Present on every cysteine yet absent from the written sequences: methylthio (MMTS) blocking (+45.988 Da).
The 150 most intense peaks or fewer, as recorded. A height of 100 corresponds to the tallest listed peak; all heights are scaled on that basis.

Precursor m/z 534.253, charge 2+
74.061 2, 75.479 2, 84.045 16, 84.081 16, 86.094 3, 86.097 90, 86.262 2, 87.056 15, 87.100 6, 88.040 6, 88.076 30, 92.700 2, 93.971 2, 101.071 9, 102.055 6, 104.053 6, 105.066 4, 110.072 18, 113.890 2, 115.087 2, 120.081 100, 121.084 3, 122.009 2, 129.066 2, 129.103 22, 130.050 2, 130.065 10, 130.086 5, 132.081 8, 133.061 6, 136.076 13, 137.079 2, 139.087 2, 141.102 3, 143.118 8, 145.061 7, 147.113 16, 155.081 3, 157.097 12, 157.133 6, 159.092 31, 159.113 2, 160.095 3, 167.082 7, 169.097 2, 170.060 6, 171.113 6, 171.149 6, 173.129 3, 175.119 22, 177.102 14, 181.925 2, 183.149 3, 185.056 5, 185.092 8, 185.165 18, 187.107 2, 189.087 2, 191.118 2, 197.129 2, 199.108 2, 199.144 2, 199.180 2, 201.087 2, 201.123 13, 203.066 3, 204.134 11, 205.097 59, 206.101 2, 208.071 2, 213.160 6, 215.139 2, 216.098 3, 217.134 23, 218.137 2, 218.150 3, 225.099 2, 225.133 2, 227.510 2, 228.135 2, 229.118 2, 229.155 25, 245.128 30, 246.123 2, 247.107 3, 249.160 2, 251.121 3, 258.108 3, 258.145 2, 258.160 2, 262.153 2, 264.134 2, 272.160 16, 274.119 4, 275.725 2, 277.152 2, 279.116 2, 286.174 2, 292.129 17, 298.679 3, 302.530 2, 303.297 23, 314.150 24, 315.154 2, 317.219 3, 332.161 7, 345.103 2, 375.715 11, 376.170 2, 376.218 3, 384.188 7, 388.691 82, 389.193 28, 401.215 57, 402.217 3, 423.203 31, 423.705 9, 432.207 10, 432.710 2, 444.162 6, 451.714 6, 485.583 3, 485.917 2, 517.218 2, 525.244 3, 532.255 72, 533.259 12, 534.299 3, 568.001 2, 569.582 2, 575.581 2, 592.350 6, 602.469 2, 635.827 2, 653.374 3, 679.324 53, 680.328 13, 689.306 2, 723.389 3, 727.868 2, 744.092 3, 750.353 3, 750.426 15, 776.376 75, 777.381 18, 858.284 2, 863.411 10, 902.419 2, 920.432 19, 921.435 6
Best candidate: FGSPFMPER
Match confidence: confident
Lower-ranked matches: none found
PTMs: none
Elemental formula: C49H70N12O13S
Intensity explained: 58%
Cleavages seen: 7 of 8
Source protein: Histone-lysine N-methyltransferase SETD5 (Setd5, Q5XJV7)
Protein positions: 758-766
Protein's organism: Mus musculus
Fragment matches: y1 175.119, y3 401.215, y4 532.255, y5 679.324, y6 776.376, y6++ 388.691, y7 863.411, y7++ 432.207, y8 920.432, b2 205.097, b3 292.129, y3-NH3 384.188, y7-H2O++ 423.203, y8-H2O 902.419, y8-H2O++ 451.714, b3-H2O 274.119, a2 177.102, a3 264.134, precursor-H2O++ 525.244, GS internal 145.061, SP-CO internal 157.097, SP-H2O internal 167.082, SP internal 185.092, PF-CO internal 217.134, PF internal 245.128, FM-CO internal 251.121, FM internal 279.116, SPF-H2O internal 314.150, SPF internal 332.161, PFM internal 376.170, E-H2O immonium 84.045, E immonium 102.055, M immonium 104.053, F immonium 120.081, F immonium 13C 121.084, b2 13C 206.101, PF-CO internal 13C 218.137, SPF-H2O internal 13C 315.154, y6++ 13C 389.193, y3 13C 402.217, y7-H2O++ 13C 423.705, y7++ 13C 432.710, y4 13C 533.259, y5 13C 680.328, y6 13C 777.381, y8 13C 921.435

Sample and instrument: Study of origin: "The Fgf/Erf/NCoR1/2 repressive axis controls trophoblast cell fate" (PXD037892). Biological source: Mus musculus. The study asks how Fgf/Erk signalling inhibition in mouse trophoblast stem cells turns the repressor Erf into a partner of the NCoR1/2 co-repressor complex to drive differentiation. Flag-tagged Erf or Tbl1x was pulled down from nuclear extracts of PD0325901-treated cells and interactors were identified by mass spectrometry. These two runs are Tbl1x-3xFlag pull-downs after PD treatment. Sample conditions: strain: TSGFP trophoblast stem cell line; material: trophoblast stem cells; genotype: Tbl1x-3xFlag overexpression; treatment: PD0325901; dose: 3 µM; extract: anti-FLAG co-immunoprecipitation of nuclear extract, on-bead digest; method: Q Exactive HF. Proteolytic enzyme: trypsin. Fragmented by HCD.